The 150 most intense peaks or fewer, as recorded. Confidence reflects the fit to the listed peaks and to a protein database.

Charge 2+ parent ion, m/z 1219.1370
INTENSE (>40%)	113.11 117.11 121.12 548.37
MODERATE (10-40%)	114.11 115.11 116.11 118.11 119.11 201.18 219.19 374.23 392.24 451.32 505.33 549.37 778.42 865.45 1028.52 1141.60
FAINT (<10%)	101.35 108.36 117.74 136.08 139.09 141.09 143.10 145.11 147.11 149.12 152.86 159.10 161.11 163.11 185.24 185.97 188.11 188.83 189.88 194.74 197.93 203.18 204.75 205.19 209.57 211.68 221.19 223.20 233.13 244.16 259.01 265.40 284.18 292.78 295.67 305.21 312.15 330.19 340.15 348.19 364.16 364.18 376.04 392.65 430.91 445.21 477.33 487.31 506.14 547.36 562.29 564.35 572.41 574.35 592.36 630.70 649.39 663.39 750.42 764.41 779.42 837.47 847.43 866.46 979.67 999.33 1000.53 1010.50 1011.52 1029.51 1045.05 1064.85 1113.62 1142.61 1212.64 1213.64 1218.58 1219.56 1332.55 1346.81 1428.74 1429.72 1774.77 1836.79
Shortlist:
1. (+304.21)-SLSGESYLATDFAGADPK(+304.21) (99%)
Modified residues: an iTRAQ 8-plex tag on the N-terminus and an iTRAQ 8-plex tag on K18 | Chemical formula: C94[13C]14H169N25[15N]2O36 | Monoisotopic mass: 2436.2634 Da | Explained intensity: 69% | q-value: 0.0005 | From protein: Delta-1-pyrroline-5-carboxylate synthase (P5CS, B7GBH2) | Location: 721-738 | Protein's organism: Phaeodactylum tricornutum | Measured neutral mass: 2436.259 Da | Residues whose order the peaks leave open: G4-E5, T10-A15
Fragment ions: {"451.32": "y1", "548.37": "y2", "663.39": "y3", "392.24": "b1", "505.33": "b2", "592.36": "b3", "778.42": "b5", "865.45": "b6", "1028.52": "b7", "1141.60": "b8", "1212.64": "b9", "487.31": "b2-H2O", "574.35": "b3-H2O", "847.43": "b6-H2O", "1010.50": "b7-H2O", "477.33": "a2", "564.35": "a3", "750.42": "a5", "1000.53": "a7", "136.08": "Y immonium", "305.21": "tag ion", "113.11": "tag reporter", "114.11": "tag reporter", "115.11": "tag reporter", "116.11": "tag reporter", "117.11": "tag reporter", "118.11": "tag reporter", "119.11": "tag reporter", "121.12": "tag reporter", "549.37": "y2 M+1", "779.42": "b5 M+1", "866.46": "b6 M+1", "1029.51": "b7 M+1", "1142.61": "b8 M+1", "1213.64": "b9 M+1"}

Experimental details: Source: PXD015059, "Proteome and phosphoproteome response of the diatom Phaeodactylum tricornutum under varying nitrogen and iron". Source species: Phaeodactylum tricornutum. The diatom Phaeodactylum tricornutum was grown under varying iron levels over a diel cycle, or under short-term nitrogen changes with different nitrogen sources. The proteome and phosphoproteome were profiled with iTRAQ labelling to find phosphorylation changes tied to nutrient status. The sample: material: cells. Cleavage enzyme: trypsin. Acquisition instrument: LTQ Orbitrap Velos.